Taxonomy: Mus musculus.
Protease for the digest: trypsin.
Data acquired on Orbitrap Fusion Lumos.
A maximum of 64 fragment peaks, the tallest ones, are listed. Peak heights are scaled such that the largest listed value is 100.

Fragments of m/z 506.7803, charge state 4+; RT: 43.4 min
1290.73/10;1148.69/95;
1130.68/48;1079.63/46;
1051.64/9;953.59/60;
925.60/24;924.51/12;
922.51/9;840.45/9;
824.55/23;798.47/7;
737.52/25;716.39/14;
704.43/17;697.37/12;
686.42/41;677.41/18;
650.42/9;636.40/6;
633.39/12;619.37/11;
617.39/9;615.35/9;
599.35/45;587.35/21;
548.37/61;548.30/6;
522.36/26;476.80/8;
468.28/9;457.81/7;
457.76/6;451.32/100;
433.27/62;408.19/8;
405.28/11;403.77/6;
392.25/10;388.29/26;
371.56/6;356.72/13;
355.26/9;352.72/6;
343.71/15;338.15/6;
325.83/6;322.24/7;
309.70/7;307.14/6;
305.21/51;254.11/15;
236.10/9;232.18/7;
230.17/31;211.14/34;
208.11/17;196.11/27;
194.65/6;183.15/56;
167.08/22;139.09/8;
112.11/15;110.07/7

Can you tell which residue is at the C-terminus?
That is lysine (K).

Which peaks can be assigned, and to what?
305.21  cleaved tag
403.77  b2-H2O++
451.32  y1+
619.37  y3-NH3+
636.40  y3+
737.52  b1+
824.55  b2+
925.60  a3+
953.59  b3+
1079.63  b5-H3PO4+
1290.73  b7-H3PO4+

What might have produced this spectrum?
[TMTpro]-K[TMTpro]SEGS[Phospho]PNQGK[TMTpro]
Assignment confidence: 0.98

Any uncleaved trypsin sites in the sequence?
After K1; 1 in total.